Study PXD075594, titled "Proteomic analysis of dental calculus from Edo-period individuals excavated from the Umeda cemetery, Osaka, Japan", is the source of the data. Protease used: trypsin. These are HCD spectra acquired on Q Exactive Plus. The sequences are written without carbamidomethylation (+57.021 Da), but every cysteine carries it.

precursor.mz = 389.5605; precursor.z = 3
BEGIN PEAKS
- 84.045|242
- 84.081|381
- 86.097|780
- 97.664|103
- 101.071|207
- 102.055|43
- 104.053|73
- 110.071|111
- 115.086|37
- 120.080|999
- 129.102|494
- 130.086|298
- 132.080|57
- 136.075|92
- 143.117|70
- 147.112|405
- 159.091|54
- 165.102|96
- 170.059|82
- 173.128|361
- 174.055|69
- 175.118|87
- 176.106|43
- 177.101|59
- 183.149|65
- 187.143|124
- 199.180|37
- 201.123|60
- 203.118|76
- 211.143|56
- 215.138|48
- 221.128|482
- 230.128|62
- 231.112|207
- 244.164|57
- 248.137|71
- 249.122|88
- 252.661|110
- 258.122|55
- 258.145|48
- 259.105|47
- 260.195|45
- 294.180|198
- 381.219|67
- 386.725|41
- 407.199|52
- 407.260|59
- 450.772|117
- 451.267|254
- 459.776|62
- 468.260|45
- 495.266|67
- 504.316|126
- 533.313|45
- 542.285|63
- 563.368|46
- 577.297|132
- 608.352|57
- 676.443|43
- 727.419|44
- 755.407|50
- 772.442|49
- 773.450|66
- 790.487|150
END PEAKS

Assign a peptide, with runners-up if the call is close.
TFQNIRLFK
Estimated probability: 99%

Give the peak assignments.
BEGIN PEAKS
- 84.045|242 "Q-NH3 immonium"
- 84.081|381 "K-NH3 immonium"
- 86.097|780 "L/I immonium"
- 97.664|103 "?"
- 101.071|207 "Q immonium"
- 102.055|43 "?"
- 104.053|73 "?"
- 110.071|111 "?"
- 115.086|37 "?"
- 120.080|999 "F immonium"
- 129.102|494 "y1-H2O"
- 130.086|298 "y1-NH3"
- 132.080|57 "?"
- 136.075|92 "?"
- 143.117|70 "?"
- 147.112|405 "y1"
- 159.091|54 "?"
- 165.102|96 "?"
- 170.059|82 "?"
- 173.128|361 "?"
- 174.055|69 "?"
- 175.118|87 "?"
- 176.106|43 "?"
- 177.101|59 "?"
- 183.149|65 "?"
- 187.143|124 "?"
- 199.180|37 "?"
- 201.123|60 "?"
- 203.118|76 "?"
- 211.143|56 "?"
- 215.138|48 "?"
- 221.128|482 "a2"
- 230.128|62 "?"
- 231.112|207 "b2-H2O"
- 244.164|57 "?"
- 248.137|71 "?"
- 249.122|88 "b2"
- 252.661|110 "?"
- 258.122|55 "?"
- 258.145|48 "?"
- 259.105|47 "?"
- 260.195|45 "?"
- 294.180|198 "y2"
- 381.219|67 "?"
- 386.725|41 "?"
- 407.199|52 "?"
- 407.260|59 "y3"
- 450.772|117 "?"
- 451.267|254 "y7-NH3++"
- 459.776|62 "y7++"
- 468.260|45 "?"
- 495.266|67 "?"
- 504.316|126 "?"
- 533.313|45 "y8++"
- 542.285|63 "?"
- 563.368|46 "y4"
- 577.297|132 "?"
- 608.352|57 "?"
- 676.443|43 "y5"
- 727.419|44 "?"
- 755.407|50 "?"
- 772.442|49 "?"
- 773.450|66 "y6-NH3"
- 790.487|150 "y6"
END PEAKS

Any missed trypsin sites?
1 in total, after R6.

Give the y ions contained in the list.
y1, y2, y3, y4, y5, y6, y7 and y8.

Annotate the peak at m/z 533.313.
Ion y8++ is the peak at m/z 533.313: the last 8 residues (FQNIRLFK), charge 2+.

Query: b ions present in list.
b2.